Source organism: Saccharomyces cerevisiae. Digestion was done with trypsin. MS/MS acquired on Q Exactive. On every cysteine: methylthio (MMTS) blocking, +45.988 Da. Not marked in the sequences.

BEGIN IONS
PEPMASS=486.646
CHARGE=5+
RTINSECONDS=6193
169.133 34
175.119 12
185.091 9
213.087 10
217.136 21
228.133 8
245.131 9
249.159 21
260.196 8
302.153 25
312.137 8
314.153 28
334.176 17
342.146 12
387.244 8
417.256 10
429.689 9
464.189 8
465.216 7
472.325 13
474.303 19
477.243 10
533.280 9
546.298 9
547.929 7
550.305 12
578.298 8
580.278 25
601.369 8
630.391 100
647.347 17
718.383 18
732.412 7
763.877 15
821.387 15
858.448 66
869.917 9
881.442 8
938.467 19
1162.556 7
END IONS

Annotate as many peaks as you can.
217.136  a2
245.131  b2
302.153  b3
334.176  internal-GLY
417.256  y3
464.189  internal-PDGGH
465.216  internal-MGLY
546.298  y4
547.929  y15^3+
550.305  a5
578.298  b5
580.278  y16^3+
647.347  y5
718.383  y6
763.877  y14^2+
821.387  y15^2+
869.917  y16^2+
881.442  y7
938.467  y8
1162.556  y10

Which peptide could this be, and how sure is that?
LMGLYLPDGGHLSHGYATENRK, confident

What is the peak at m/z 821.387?
The ion y15^2+ accounts for m/z 821.387: the last 15 residues (DGGHLSHGYATENRK), charge 2+.

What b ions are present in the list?
b2, b3 and b5.

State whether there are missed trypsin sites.
Yes, 1; the enzyme did not cut after R21.

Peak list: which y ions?
y3, y4, y5, y6, y7, y8, y10, y14, y15 and y16.